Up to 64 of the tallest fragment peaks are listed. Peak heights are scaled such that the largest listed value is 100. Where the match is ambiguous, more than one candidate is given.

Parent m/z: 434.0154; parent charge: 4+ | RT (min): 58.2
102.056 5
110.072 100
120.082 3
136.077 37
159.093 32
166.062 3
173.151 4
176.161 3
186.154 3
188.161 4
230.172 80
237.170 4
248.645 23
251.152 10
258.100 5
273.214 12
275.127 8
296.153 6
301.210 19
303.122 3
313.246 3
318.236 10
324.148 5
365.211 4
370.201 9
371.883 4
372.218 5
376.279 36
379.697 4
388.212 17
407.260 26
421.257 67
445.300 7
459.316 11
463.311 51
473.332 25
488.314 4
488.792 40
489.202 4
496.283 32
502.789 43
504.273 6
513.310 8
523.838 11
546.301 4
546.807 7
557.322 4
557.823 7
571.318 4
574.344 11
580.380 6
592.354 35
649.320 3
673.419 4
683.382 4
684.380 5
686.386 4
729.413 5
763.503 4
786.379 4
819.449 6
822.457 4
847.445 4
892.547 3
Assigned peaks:
y1 +K[TMT6plex]	376.279
y2 +P	473.332
y2²⁺	237.170
y4²⁺ +SK[TMT6plex]	459.316
y5²⁺ +E	523.838
y6²⁺ +L	580.380
y7²⁺ +W	673.419
b2 +LH	251.152
b3 +H	388.212
b3-H2O	370.201
internal-ESK[TMT6plex]	574.344
immonium E	102.056
immonium H	110.072
immonium W	159.093
cleaved tag	230.172
Possible peptides:
1) LHHWLESK[TMT6plex]PK[TMT6plex] [99%]
Error: +7.8 ppm; Share of listed intensity explained: 39%; Cleavages seen: 7 of 9; Protein match: Phosphoribulokinase/uridine kinase (Dhaf_3054, B8G016); Neutral mass: 1732.032 Da; Order not shown by the fragments: L1-H2, S7-K8

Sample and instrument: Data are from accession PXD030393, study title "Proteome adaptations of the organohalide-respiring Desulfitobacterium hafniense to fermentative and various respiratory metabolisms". Taxonomy: Desulfitobacterium hafniense DCB-2. Sample details: strain: DCB-2; material: cells; extract: OFF-Gel peptide fraction; fraction: 11. The protease used was trypsin. Run on Orbitrap Fusion Lumos, fragmented with HCD.